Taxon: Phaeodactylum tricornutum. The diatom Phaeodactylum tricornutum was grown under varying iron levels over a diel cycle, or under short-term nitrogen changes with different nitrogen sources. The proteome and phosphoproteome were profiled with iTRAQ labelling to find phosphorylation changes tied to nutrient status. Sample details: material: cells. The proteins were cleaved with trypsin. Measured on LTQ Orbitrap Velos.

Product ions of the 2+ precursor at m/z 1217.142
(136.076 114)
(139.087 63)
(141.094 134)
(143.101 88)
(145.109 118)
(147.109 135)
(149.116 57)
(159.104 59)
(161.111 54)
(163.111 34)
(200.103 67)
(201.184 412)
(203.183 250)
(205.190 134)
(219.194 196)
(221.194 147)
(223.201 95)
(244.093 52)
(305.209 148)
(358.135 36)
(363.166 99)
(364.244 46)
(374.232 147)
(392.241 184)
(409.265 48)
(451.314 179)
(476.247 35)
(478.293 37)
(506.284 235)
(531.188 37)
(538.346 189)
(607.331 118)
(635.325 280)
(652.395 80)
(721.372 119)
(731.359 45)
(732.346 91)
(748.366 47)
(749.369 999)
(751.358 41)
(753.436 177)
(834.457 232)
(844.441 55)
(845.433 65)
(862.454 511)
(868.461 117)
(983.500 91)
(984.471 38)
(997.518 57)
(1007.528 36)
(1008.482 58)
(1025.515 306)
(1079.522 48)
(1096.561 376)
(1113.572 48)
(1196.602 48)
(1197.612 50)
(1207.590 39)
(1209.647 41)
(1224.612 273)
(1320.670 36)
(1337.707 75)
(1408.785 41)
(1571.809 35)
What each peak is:
- 749.37: b4
- 862.45: b5
- 1096.56: b7
- 1025.52: b6
- 635.33: b3
- 1224.61: b8
- 506.28: b2
- 834.46: a5
- 538.35: y2
- 392.24: b1
- 451.31: y1
- 753.44: y4
- 305.21: cleaved tag
- 721.37: a4
- 607.33: a3
- 868.46: y5
- 136.08: Y immonium
- 363.17: int. YAQ
- 983.50: y6
- 732.35: b4-NH3
- 652.40: y3
- 1337.71: b9
- 200.10: int. AQ
- 845.43: b5-NH3
- 1008.48: b6-NH3
- 997.52: a6
- 844.44: b5-H2O
- 244.09: int. NE
- 1079.52: b7-NH3
- 364.24: a1
- 731.36: b4-H2O
- 1209.65: y8
- 1207.59: b8-NH3
- 478.29: a2
- 358.14: int. NEN
- 1320.67: b9-NH3
- 1571.81: y11
- 476.25: int. IYAQ
Best match: [+304.2054]-SNENIYAQIIDDTNSK[+304.2054] (0.99)
Calculated mass: 2432.2645 Da
Matched intensity: 69%
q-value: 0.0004
Organism: Phaeodactylum tricornutum
Neutral mass: 2432.269 Da
Order not shown by the fragments: none